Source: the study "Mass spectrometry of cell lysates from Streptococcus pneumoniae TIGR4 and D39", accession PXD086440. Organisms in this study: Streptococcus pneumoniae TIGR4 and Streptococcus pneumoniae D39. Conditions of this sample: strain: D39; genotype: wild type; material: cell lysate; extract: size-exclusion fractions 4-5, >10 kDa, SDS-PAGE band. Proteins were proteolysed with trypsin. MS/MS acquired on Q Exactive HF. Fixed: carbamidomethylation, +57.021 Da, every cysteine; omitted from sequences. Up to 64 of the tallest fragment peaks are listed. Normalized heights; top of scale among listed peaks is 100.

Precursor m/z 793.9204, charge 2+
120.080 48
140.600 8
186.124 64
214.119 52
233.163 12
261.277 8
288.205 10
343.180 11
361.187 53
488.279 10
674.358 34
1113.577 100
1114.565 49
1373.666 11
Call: NVFIPGVADWAELR
Reliability: 90%
Runners-up: none in contention
Mods: none
Monoisotopic mass: 1585.8253 Da
Explained intensity: 81%
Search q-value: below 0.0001
Observed mass: 1585.826 Da
Order not shown by the fragments: N1-V2, P5-D9, A11-E12, L13-R14
Labelled peaks:
Imm-F	120.080
a2	186.124
b2	214.119
y2	288.205
b3-H2O	343.180
b3	361.187
y4	488.279
y5	674.358
y10	1113.577